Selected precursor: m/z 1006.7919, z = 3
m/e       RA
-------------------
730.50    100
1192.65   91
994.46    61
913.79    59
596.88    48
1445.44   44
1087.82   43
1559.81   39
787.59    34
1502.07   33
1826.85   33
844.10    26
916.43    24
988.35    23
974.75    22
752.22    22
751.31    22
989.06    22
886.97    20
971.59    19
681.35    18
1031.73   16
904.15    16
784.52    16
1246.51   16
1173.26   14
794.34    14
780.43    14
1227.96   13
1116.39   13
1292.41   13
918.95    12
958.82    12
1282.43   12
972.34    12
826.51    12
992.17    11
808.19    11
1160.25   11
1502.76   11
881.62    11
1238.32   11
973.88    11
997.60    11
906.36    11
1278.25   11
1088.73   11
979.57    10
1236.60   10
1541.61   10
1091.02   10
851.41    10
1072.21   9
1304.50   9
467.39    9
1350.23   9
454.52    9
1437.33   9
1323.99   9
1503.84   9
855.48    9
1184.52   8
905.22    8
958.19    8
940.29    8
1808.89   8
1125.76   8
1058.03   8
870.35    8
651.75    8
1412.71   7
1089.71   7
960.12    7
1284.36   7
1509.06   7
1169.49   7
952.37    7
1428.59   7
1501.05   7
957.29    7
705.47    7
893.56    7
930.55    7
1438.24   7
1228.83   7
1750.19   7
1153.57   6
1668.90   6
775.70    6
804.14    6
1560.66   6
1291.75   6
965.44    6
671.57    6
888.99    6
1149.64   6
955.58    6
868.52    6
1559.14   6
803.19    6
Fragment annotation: 681.35 y6, 794.34 y7 +I, 893.56 y8 +V, 1192.65 y11 +PSD, 596.88 y11^2+, 730.50 y14^2+ +PGL, 787.59 y15^2+ +N, 851.41 y16^2+ +Q, 886.97 y17^2+ +A, 1031.73 y19^2+ +C(+57.02)E, 1087.82 y20^2+ +L, 1173.26 y22^2+ +GL, 1323.99 y25^2+ +DAD, 957.29 b10, 1246.51 b12 +C(+57.02)E, 1445.44 b14 +AQ, 1559.81 b15 +N, 780.43 b15^2+, 1826.85 b18 +PGL, 913.79 b18^2+, 1169.49 b23^2+, 826.51 b9-H2O, 1808.89 b18-H2O, 1560.66 b15 M+1
Likeliest peptide: LSGDDADGLLC(+57.02)EAQNPGLPSDVITC(+57.02)GESK (prob. 0.90)
Modifications: carbamidomethylation on C11 and carbamidomethylation on C25
Monoisotopic mass: 3017.3594 Da
Explained intensity: 44%
Backbone bonds with an ion: 12 of 28
Precursor neutral mass: 3017.354 Da
Residues the ladder does not order: L1-D4, D5-D7, G8-L9, C11-E12, P16-L18, P19-D21, T24-K29

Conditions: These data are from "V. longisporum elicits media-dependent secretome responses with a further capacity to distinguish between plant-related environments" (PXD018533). The origin of the sample is Verticillium longisporum. Sample conditions: strain: Vl43; material: culture supernatant (exoproteome); medium: simulated xylem medium; time: 4 days in test medium after 4 days pre-culture. Digestion protease: trypsin. The measurements used LTQ Orbitrap Velos as the mass spectrometer and CID for fragmentation. MS2 resolution: low (0.5 m/z tolerance).